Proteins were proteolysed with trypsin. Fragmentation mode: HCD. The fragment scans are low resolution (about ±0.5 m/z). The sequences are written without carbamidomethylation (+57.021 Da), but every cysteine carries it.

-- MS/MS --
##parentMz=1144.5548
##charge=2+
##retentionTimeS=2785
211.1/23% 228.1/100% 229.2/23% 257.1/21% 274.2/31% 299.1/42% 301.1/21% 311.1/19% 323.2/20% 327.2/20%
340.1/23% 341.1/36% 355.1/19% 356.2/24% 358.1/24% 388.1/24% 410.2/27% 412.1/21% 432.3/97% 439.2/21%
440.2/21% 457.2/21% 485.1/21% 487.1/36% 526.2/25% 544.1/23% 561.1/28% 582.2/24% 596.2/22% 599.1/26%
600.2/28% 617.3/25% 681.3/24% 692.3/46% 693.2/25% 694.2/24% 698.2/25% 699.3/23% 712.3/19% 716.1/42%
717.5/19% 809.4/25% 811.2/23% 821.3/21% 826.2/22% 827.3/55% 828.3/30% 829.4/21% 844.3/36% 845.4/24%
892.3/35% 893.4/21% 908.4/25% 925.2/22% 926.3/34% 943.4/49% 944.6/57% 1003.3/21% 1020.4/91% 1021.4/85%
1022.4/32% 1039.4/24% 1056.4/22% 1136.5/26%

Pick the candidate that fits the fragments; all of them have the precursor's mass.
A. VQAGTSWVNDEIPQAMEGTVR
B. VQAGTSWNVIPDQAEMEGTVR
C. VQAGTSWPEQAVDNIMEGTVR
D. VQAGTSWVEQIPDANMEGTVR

B, VQAGTSWNVIPDQAEMEGTVR. b and y ions with a match: 11 for A, 16 for B, 10 for C and 10 for D.

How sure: 99%
Peak identities: 274.2 is y2, 432.3 is y4, 561.1 is y5, 692.3 is y6, 821.3 is y7, 892.3 is y8, 1020.4 is y9, 228.1 is b2, 299.1 is b3, 356.2 is b4, 457.2 is b5, 844.3 is b8, 943.4 is b9, 1056.4 is b10, 257.1 is y2-NH3, 211.1 is b2-NH3, 439.2 is b5-H2O, 526.2 is b6-H2O, 712.3 is b7-H2O, 827.3 is b8-NH3, 926.3 is b9-NH3, 1039.4 is b10-NH3, 693.2 is y6 iso1, 828.3 is b8-NH3 iso1, 845.4 is b8 iso1, 893.4 is y8 iso1